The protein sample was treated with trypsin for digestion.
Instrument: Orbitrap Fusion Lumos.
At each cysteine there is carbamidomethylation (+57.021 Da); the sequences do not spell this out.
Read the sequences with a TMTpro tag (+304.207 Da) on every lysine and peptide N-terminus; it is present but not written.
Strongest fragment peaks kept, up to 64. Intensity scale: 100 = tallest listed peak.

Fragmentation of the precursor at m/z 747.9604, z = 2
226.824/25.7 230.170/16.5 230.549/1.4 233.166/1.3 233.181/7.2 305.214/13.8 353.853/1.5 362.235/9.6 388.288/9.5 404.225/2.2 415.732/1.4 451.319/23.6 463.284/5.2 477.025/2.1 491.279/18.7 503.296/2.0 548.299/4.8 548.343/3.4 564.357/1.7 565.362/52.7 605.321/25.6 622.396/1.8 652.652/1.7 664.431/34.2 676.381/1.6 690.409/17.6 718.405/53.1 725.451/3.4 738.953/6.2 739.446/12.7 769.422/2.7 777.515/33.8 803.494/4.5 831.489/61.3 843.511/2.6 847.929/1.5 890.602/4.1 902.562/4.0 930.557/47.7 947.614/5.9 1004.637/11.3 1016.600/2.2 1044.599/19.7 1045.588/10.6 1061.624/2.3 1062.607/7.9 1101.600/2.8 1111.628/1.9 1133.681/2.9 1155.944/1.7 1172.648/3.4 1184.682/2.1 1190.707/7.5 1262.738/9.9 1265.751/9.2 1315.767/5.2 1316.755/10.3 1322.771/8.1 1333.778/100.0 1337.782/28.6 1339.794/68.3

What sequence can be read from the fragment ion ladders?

Precursor: m/z 747.9604; charge: 2+; neutral mass: 1493.906 Da.

From a start of water plus a proton (19.018), the y ions read from the C-terminal end:
y1 451.319: +432.301 = K(+304.21)
y2 565.362: +114.043 = N
y3 664.431: +99.069 = V
y4 777.515: +113.084 = L/I
y5 890.602: +113.087 = L/I
y6 947.614: +57.012 = G
y7 1004.637: +57.023 = G
y8 1133.681: +129.044 = E
Between the last y ion and the whole peptide (MH+): 361.23 = G with the terminal +304.21

Reading the b ions from the N-terminus, with a proton (1.007) as the start:
b1 362.235: +361.228 = G with the terminal +304.21
b2 491.279: +129.044 = E
b3 548.299: +57.020 = G
b4 605.321: +57.022 = G
b5 718.405: +113.084 = L/I
b6 831.489: +113.084 = L/I
b7 930.557: +99.068 = V
b8 1044.599: +114.042 = N
Taking water and the last b ion from MH+ leaves 432.30 = K(+304.21)

The peptide assignment is GEGGILVNK, for which the calculated mass is 1493.906 Da. The masses do not tell L from I, so that choice is not read from the ladders.

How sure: 0.99
What each peak is: b6 (831.489), b5 (718.405), y2 (565.362), b7 (930.557), y3 (664.431), y4 (777.515), b4 (605.321), y1 (451.319), b8 (1044.599), b2 (491.279), a5 (690.409), tag ion (305.214), precursor-17^2 (739.446), y7 (1004.637), b1 (362.235), precursor-18^2 (738.953), y6 (947.614), a2 (463.284), b3 (548.299), a6 (803.494), y5 (890.602), a7 (902.562), y8 (1133.681), a8 (1016.600)